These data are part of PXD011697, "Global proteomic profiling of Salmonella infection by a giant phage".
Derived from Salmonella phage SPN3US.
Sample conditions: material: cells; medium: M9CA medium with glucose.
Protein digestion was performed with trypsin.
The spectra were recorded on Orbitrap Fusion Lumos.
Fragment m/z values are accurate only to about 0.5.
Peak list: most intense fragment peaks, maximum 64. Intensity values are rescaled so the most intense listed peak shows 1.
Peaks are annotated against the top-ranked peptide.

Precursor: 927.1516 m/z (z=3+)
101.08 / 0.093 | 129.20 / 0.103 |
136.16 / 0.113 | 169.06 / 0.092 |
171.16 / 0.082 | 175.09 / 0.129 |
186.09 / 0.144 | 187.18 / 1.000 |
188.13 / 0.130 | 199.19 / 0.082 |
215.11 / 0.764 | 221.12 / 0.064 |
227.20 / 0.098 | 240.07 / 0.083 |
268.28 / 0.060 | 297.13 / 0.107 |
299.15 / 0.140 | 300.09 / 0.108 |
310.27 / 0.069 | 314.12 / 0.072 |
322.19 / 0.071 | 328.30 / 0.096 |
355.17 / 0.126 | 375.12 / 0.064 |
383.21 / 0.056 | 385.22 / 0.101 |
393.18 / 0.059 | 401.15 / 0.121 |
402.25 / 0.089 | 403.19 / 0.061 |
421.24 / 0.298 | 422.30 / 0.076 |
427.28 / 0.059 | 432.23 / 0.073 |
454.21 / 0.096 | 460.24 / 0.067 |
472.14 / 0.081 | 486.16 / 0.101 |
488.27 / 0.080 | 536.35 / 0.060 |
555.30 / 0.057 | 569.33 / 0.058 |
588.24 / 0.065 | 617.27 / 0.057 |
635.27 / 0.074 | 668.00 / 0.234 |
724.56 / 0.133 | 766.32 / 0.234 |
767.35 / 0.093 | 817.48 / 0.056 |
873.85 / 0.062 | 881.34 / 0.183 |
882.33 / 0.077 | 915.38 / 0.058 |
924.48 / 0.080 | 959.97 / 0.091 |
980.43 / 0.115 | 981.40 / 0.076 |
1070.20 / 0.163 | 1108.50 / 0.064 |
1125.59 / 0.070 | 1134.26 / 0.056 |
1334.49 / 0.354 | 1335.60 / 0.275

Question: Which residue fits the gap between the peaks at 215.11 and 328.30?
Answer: Taking the difference yields 113.19, in agreement with leucine or isoleucine (L/I), residue mass 113.08.

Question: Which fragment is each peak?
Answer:
175.09,y1
322.19,y2
421.24,y3
536.35,y4
635.27,y5
766.32,y6
881.34,y7
980.43,y8
1108.50,y9
1334.49,y11
668.00,y11^2
724.56,y12^2
817.48,y14^2
873.85,y15^2
924.48,y16^2
959.97,y17^2
1070.20,y19^2
1134.26,y20^2
215.11,b2
328.30,b3
385.22,b4
617.27,y5-H2O
310.27,b3-H2O
187.18,a2
136.16,imm. Y
422.30,y3 iso1
767.35,y6 iso1
882.33,y7 iso1
981.40,y8 iso1
1335.60,y11 iso1

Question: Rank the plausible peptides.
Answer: TLLGQQGYATLADIPEKVDMVDVFR (confidence 99%)

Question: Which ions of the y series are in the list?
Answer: y1, y2, y3, y4, y5, y6, y7, y8, y9, y11, y12, y14, y15, y16, y17, y19 and y20.